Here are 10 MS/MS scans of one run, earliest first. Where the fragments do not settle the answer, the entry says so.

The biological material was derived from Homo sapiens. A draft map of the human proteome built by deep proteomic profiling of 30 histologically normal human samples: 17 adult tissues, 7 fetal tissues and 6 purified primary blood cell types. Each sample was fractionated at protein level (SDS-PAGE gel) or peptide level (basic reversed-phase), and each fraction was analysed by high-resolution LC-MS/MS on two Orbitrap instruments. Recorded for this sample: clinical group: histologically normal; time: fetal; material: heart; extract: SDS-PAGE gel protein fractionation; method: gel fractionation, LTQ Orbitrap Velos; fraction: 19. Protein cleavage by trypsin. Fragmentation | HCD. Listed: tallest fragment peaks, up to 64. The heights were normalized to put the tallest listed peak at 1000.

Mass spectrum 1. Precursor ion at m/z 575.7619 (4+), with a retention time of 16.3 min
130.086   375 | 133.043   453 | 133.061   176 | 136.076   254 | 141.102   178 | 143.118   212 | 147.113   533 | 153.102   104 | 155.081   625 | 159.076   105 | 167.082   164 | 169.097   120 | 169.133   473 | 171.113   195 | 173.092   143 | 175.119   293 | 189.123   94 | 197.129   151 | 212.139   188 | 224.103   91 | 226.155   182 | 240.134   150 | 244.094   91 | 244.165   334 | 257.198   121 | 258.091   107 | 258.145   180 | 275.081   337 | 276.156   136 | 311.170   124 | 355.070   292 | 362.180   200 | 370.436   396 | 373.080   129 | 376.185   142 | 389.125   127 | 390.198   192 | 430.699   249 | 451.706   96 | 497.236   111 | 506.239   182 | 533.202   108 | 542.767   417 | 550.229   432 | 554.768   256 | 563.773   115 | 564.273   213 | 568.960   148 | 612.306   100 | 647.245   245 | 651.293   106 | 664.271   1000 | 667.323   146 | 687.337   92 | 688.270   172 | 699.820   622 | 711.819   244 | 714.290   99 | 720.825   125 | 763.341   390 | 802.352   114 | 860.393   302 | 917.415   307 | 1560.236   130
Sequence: (+42.01)-KKGEDEDKGPPC(+57.02)GPVNC(+57.02)NEK
Chance of being right: 99%
Backbone bonds with an ion: 10 of 19
Source protein: Proteasome activator complex subunit 1 (PSME1, Q06323)
Precursor neutral mass: 2299.018 Da
Order not shown by the fragments: K2-P10, P11-C12
Assignments: 664.271 y5 | 155.081 internal GP | 147.113 y1 | 169.133 internal PV-CO | 133.043 immonium C(cam) | 550.229 y4 | 763.341 y6 | 130.086 y1-NH3 | 275.081 internal NC(+57.02) | 917.415 y8 | 860.393 y7 | 554.768 b10-H2O^2+ | 430.699 y7^2+ | 647.245 y5-NH3 | 711.819 b13-H2O^2+ | 143.118 a1 | 171.113 b1 | 390.198 y3 | 506.239 b9-H2O^2+ | 258.145 y2-H2O | 141.102 b2-H2O^2+ | 197.129 internal PV | 376.185 b10^3+ | 276.156 y2 | 389.125 internal NC(+57.02)N | 720.825 b13^2+ | 311.170 internal PVN | 563.773 b10^2+ | 533.202 y4-NH3 | 258.091 internal PC(+57.02) | 714.290 internal PVNC(+57.02)NE | 244.094 internal NE

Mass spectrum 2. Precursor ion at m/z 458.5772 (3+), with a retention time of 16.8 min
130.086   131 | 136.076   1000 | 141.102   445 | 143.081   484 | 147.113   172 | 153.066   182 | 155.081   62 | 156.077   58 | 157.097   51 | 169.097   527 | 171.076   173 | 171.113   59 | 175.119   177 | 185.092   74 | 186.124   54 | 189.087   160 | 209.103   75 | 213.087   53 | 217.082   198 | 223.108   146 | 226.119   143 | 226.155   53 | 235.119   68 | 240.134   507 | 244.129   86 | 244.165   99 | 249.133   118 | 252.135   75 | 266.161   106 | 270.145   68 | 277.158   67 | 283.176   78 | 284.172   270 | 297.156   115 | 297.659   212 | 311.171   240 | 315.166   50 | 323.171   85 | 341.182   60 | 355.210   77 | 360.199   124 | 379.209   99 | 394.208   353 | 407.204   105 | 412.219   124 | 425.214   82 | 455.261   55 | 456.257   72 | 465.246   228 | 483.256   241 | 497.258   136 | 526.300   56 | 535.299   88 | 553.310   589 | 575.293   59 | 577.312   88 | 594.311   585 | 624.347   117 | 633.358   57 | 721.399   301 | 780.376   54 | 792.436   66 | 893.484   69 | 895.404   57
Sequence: (+42.01)-GAPAAATAPAPTAHK
Chance of being right: 99%
Backbone bonds with an ion: 10 of 14
Source protein: Histone H1.10 (H1-10, Q92522)
Precursor neutral mass: 1372.710 Da
Order not shown by the fragments: G1-A2, P3-A6
Assignments: 553.310 y5 | 240.134 a3 | 143.081 a2 | 721.399 y7 | 284.172 y2 | 483.256 internal PAAATA | 311.171 internal APAA | 153.066 b2-H2O | 171.076 b2 | 147.113 y1 | 226.119 internal AAT-H2O | 130.086 y1-NH3 | 412.219 internal PAAAT | 624.347 y6 | 266.161 y2-H2O | 407.204 internal PTAH | 535.299 y5-H2O | 244.129 internal AAT | 355.210 y3 | 252.135 internal TAP-H2O | 456.257 y4 | 893.484 y9 | 270.145 internal TAP | 277.158 y5^2+ | 792.436 y8 | 341.182 internal ATAP | 575.293 internal PAPTAH | 315.166 internal AAAT

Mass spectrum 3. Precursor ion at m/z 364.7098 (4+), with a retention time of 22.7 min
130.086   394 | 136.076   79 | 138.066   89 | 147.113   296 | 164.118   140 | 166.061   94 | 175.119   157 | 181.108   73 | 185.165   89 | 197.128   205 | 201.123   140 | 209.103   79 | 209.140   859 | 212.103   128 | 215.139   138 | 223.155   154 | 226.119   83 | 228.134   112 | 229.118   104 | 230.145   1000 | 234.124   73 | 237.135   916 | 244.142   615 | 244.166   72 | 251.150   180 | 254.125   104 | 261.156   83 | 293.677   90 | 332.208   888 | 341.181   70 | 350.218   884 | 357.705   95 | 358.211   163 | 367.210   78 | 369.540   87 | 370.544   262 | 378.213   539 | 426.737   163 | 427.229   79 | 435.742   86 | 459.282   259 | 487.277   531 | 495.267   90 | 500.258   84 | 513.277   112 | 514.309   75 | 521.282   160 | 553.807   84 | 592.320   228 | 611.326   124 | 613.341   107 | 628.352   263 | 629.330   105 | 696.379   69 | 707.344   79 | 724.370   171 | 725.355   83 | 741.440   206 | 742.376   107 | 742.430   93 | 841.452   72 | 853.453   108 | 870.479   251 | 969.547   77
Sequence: HVLHVQ(+0.98)LNRPNK
Chance of being right: 75%
Other candidates: HVLHVQLN(+0.98)RPNK (confidence 25%)
Positional isomers that this scan does not fully resolve.
Source protein: Delta(3,5)-Delta(2,4)-dienoyl-CoA isomerase, mitochondrial (ECH1, Q13011)
Precursor neutral mass: 1454.810 Da
Assignments, assuming the first: 237.135 b2 | 332.208 b3-H2O | 350.218 b3 | 209.140 a2 | 244.142 b4^2+ | 487.277 b4 | 130.086 y1-NH3 | 147.113 y1 | 628.352 y5 | 459.282 a4 | 870.479 y7 | 741.440 y6 | 251.150 internal LH | 358.211 y3 | 223.155 internal LH-CO | 201.123 internal VQ(+0.98)-CO | 212.103 internal PN | 611.326 y5-NH3 | 513.277 internal Q(+0.98)LNR | 228.134 internal LN | 853.453 y7-NH3 | 229.118 internal VQ(+0.98) | 293.677 b5^2+ | 369.540 y9^3+ | 435.742 y7^2+ | 553.807 y9^2+ | 261.156 y2 | 427.229 y7-NH3^2+ | 969.547 y8 | 514.309 y4 | 341.181 y3-NH3

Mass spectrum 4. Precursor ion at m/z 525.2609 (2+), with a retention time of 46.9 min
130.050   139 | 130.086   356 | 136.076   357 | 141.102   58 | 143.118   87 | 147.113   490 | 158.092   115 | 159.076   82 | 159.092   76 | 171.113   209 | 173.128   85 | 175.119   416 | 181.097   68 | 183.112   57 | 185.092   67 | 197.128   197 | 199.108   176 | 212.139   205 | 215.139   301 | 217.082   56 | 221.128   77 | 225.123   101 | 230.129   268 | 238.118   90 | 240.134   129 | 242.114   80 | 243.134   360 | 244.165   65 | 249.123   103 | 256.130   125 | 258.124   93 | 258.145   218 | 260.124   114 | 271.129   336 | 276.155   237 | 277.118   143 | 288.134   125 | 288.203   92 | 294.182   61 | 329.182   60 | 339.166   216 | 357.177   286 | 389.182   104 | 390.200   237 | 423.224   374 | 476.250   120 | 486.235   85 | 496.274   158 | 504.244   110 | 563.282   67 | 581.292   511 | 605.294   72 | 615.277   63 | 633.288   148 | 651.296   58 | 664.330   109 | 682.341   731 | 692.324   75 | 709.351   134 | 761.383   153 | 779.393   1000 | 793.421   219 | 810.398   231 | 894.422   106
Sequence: (+42.01)-LDPTGTFEK
Chance of being right: 99%
Backbone bonds with an ion: 7 of 8
Source protein: 2,4-dienoyl-CoA reductase [(3E)-enoyl-CoA-producing], mitochondrial (DECR1, Q16698)
Precursor neutral mass: 1048.507 Da
Order not shown by the fragments: G5-T6
Assignments: 779.393 y7 | 682.341 y6 | 581.292 y5 | 147.113 y1 | 423.224 y3 | 243.134 a2 | 130.086 y1-NH3 | 271.129 b2 | 357.177 internal PTGT | 390.200 y7^2+ | 276.155 y2 | 258.145 y2-H2O | 171.113 internal PT-CO | 199.108 internal PT | 761.383 y7-H2O | 633.288 internal PTGTFE | 277.118 internal FE | 256.130 internal PTG | 260.124 internal TGT | 504.244 internal PTGTF | 664.330 y6-H2O | 894.422 y8 | 249.123 internal TF | 238.118 internal PTG-H2O | 159.076 internal TG | 242.114 internal TGT-H2O | 221.128 internal TF-CO | 181.097 internal PT-H2O | 563.282 y5-H2O

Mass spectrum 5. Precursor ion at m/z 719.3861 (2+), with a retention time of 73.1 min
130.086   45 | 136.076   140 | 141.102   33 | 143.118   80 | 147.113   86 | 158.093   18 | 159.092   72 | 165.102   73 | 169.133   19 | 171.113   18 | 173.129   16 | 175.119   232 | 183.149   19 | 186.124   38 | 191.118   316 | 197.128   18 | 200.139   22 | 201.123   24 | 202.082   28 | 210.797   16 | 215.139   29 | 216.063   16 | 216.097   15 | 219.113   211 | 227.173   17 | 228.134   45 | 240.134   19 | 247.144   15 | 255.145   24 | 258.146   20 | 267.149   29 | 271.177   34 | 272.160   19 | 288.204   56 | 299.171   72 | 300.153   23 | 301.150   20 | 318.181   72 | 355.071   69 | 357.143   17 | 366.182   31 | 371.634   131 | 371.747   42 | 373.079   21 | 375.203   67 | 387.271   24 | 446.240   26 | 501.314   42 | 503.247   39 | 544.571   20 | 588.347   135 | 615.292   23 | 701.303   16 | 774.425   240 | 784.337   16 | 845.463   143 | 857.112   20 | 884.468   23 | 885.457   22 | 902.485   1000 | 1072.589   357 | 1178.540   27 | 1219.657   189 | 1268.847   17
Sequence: AFFK(+42.01)GAWSNVLR
Chance of being right: 99%
Backbone bonds with an ion: 10 of 11
Precursor neutral mass: 1436.758 Da
Order not shown by the fragments: A1-F2
Assignments: 902.485 y8 | 1072.589 y9 | 191.118 a2 | 774.425 y6 | 175.119 y1 | 219.113 b2 | 1219.657 y10 | 845.463 y7 | 588.347 y5 | 143.118 immonium K(ac) | 159.092 immonium W | 299.171 internal K(+42.01)GA | 318.181 internal FK(+42.01) | 375.203 internal FK(+42.01)G | 288.204 y2 | 228.134 internal K(+42.01)G | 501.314 y4 | 271.177 y2-NH3 | 366.182 b3 | 202.082 internal SN | 446.240 internal FK(+42.01)GA | 387.271 y3 | 884.468 y8-H2O | 885.457 y8-NH3 | 200.139 internal K(+42.01)G-CO | 301.150 internal SNV | 158.093 y1-NH3

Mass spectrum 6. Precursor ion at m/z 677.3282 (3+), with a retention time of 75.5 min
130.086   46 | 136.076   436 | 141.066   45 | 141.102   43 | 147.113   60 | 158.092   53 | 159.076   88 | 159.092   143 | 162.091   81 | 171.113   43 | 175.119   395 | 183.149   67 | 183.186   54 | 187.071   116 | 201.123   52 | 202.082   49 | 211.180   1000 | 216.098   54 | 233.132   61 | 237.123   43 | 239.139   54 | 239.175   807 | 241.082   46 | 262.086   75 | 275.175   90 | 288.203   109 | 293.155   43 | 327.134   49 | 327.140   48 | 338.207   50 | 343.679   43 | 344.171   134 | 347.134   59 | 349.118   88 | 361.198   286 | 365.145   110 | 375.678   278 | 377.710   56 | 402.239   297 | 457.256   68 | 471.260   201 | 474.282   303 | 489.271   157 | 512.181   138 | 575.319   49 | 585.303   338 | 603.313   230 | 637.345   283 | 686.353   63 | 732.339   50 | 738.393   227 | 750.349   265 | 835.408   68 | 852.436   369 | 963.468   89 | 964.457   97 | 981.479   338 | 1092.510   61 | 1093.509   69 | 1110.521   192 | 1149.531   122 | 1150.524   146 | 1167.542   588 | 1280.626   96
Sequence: (+42.01)-VLYSNMLGEENTYLWR
Chance of being right: 99%
Backbone bonds with an ion: 10 of 15
Source protein: Solute carrier family 25 member 3 (SLC25A3, Q00325)
Precursor neutral mass: 2028.963 Da
Order not shown by the fragments: V1-M6
Assignments: 1167.542 y9 | 136.076 immonium Y | 175.119 y1 | 852.436 y6 | 981.479 y7 | 474.282 y3 | 361.198 y2 | 637.345 y4 | 750.349 b6 | 738.393 y5 | 1110.521 y8 | 1150.524 y9-NH3 | 159.092 immonium W | 344.171 y2-NH3 | 1149.531 y9-H2O | 187.071 internal GE | 365.145 internal YSN | 964.457 y7-NH3 | 1280.626 y10 | 963.468 y7-H2O | 159.076 internal GE-CO | 1093.509 y8-H2O isotope | 835.408 y6-NH3 | 457.256 y3-NH3 | 1092.510 y8-H2O | 347.134 internal YSN-H2O | 216.098 internal NT | 158.092 y1-NH3 | 732.339 b6-H2O | 202.082 internal SN | 171.113 internal LG

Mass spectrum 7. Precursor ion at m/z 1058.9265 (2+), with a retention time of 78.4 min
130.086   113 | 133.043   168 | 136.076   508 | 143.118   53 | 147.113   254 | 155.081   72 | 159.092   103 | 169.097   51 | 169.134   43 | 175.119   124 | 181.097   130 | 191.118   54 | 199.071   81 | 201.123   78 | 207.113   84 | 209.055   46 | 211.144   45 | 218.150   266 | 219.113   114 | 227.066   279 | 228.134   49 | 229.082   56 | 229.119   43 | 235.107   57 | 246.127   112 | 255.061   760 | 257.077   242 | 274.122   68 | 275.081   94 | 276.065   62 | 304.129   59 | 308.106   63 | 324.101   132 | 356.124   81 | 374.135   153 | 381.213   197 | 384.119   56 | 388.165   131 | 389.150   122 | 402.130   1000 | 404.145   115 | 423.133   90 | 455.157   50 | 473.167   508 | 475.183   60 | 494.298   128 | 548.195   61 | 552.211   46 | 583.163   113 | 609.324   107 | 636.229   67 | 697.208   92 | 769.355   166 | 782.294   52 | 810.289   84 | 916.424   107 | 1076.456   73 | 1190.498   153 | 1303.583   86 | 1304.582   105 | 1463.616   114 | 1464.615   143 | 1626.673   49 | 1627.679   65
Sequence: (+42.01)-DDFAYC(+57.02)LNC(+57.02)FC(+57.02)DLYAK
Chance of being right: 99%
Backbone bonds with an ion: 12 of 15
Source protein: Four and a half LIM domains protein 2 (FHL2, Q14192)
Precursor neutral mass: 2115.838 Da
Order not shown by the fragments: D1-A4
Assignments: 402.130 b3-H2O | 255.061 b2-H2O | 473.167 b4-H2O | 136.076 immonium Y | 218.150 y2 | 147.113 y1 | 381.213 y3 | 133.043 immonium C(cam) | 769.355 y6 | 1190.498 y9 | 1464.615 y11 isotope | 324.101 internal YC(+57.02) | 388.165 internal C(+57.02)LN | 494.298 y4 | 389.150 internal C(+57.02)DL | 1463.616 y11 | 219.113 internal FA | 583.163 internal C(+57.02)FC(+57.02)D | 130.086 y1-NH3 | 246.127 internal C(+57.02)L-CO | 609.324 y5 | 916.424 y7 | 1304.582 y10 isotope | 275.081 internal NC(+57.02) | 423.133 internal FC(+57.02)D | 1303.583 y10 | 207.113 internal AY-CO | 201.123 y2-NH3 | 1076.456 y8 | 274.122 internal C(+57.02)L | 636.229 b5-H2O | 1627.679 y12 isotope | 308.106 internal C(+57.02)F | 276.065 internal C(+57.02)D | 548.195 internal C(+57.02)LNC(+57.02) | 235.107 internal AY | 191.118 internal FA-CO | 228.134 internal LN | 1626.673 y12 | 552.211 internal C(+57.02)DLY | 229.119 internal DL

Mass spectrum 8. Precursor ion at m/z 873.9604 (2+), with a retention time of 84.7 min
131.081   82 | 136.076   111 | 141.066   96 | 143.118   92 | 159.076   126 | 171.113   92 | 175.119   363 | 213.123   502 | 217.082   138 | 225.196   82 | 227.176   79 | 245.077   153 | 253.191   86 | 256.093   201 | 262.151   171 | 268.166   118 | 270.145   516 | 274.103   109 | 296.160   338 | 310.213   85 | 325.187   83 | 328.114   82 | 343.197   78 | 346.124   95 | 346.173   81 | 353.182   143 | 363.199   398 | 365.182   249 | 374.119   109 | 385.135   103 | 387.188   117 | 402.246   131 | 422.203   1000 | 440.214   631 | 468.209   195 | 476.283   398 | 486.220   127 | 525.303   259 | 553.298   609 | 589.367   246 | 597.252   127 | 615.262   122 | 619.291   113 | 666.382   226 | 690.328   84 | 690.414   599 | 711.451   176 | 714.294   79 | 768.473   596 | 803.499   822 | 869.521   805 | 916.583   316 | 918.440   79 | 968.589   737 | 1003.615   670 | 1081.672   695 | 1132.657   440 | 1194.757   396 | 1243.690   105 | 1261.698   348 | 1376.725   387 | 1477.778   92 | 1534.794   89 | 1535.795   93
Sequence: (+42.01)-GLGTDEESILTLLTSR
Chance of being right: 99%
Backbone bonds with an ion: 14 of 15
Source protein: Annexin A5 (ANXA5, P08758)
Precursor neutral mass: 1745.906 Da
Order not shown by the fragments: G1-L2
Assignments: 803.499 y7 | 1003.615 y9 | 690.414 y6 | 270.145 b3 | 213.123 b2 | 1132.657 y10 | 476.283 y4 | 363.199 y3 | 1376.725 y12 | 175.119 y1 | 1261.698 y11 | 916.583 y8 | 589.367 y5 | 256.093 internal GTD-H2O | 468.209 b5-H2O | 262.151 y2 | 245.077 internal DE | 353.182 b4-H2O | 217.082 internal TD | 486.220 b5 | 597.252 b6-H2O | 159.076 internal GT | 615.262 b6 | 387.188 internal LGTD | 274.103 internal GTD | 374.119 internal DEE | 1243.690 y11-H2O | 141.066 internal GT-H2O | 346.124 internal TDE | 1535.795 y14 isotope | 1477.778 y13 | 143.118 internal LG-CO | 171.113 internal LG | 1534.794 y14 | 131.081 internal GT-CO | 328.114 internal TDE-H2O | 346.173 y3-NH3 | 227.176 internal IL

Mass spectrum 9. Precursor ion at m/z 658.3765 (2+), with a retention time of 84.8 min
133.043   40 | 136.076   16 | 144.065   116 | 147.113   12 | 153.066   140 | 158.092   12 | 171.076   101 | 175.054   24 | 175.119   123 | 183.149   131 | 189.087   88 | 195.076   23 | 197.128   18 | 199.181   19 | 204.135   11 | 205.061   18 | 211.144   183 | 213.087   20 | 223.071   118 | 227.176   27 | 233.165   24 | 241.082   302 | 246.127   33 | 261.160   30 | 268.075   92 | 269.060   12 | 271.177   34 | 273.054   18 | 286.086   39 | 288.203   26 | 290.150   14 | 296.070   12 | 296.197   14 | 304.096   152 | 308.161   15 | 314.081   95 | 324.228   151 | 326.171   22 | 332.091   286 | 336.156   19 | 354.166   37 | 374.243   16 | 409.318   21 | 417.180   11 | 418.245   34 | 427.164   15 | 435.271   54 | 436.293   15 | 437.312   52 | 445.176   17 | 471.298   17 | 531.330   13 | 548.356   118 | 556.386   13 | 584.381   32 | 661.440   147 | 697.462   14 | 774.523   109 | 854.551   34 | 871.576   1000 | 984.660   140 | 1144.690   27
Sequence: (+42.01)-EC(+57.02)LPLIIFLR
Chance of being right: 99%
Backbone bonds with an ion: 9 of 9
Source protein: Small ribosomal subunit protein eS4, X isoform (RPS4X, P62701)
Precursor neutral mass: 1314.738 Da
Order not shown by the fragments: none
Assignments: 871.576 y7 | 332.091 b2 | 211.144 internal LP | 304.096 a2 | 324.228 internal LPL | 661.440 y5 | 984.660 y8 | 183.149 internal LP-CO | 175.119 y1 | 548.356 y4 | 144.065 a1 | 774.523 y6 | 314.081 b2-H2O | 435.271 y3 | 437.312 internal LPLI | 133.043 immonium C(cam) | 418.245 y3-NH3 | 854.551 y7-NH3 | 271.177 y2-NH3 | 584.381 internal PLIIF | 261.160 internal IF | 227.176 internal LI | 1144.690 y9 | 288.203 y2 | 233.165 internal IF-CO | 199.181 internal LI-CO | 445.176 b3 | 374.243 internal IIF | 436.293 y7^2+ | 427.164 b3-H2O | 697.462 internal PLIIFL | 531.330 y4-NH3 | 158.092 y1-NH3 | 417.180 a3

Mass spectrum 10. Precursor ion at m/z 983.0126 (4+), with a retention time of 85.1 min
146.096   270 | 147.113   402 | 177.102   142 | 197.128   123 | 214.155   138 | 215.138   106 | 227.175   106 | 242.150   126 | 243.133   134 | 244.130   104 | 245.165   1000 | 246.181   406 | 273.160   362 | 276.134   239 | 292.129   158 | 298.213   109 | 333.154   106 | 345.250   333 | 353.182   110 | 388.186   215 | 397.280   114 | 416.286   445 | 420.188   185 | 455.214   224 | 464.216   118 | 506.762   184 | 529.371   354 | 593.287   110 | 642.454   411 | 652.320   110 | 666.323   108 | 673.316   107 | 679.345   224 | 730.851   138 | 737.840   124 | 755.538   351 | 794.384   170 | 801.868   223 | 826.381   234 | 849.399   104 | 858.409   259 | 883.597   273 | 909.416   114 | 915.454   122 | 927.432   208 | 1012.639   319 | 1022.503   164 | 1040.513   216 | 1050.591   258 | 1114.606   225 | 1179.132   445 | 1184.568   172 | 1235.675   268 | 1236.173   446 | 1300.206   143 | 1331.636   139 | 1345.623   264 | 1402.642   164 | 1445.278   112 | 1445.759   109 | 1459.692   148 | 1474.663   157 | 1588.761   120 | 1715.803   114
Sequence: (+42.01)-VFDKYMTISGFQIEETIDRETSGNLEQLLLAVVK
Chance of being right: 99%
Backbone bonds with an ion: 17 of 33
Source protein: Annexin A5 (ANXA5, P08758)
Precursor neutral mass: 3928.021 Da
Order not shown by the fragments: V1-M6, S9-G10, E15-L25
Assignments: 1236.173 y22^2+ isotope | 1179.132 y21^2+ | 416.286 y4 | 642.454 y6 | 246.181 y2 | 147.113 y1 | 529.371 y5 | 755.538 y7 | 345.250 y3 | 1012.639 y9 | 883.597 y8 | 1235.675 y22^2+ | 276.134 internal FQ | 826.381 b6 | 1114.606 y20^2+ | 455.214 b7-H2O^2+ | 1040.513 b8 | 927.432 b7 | 420.188 internal SGFQ | 1184.568 b10 | 1022.503 b8-H2O | 292.129 internal SGF | 1459.692 b12 | 1331.636 b11 | 214.155 internal QI-CO | 243.133 internal IE | 242.150 internal QI | 197.128 internal TI-H2O | 464.216 b7^2+ | 397.280 internal LLAV | 909.416 b7-H2O | 298.213 internal LLA | 666.323 b11^2+ | 215.138 internal TI | 227.175 internal LL | 333.154 internal GFQ | 244.130 internal DK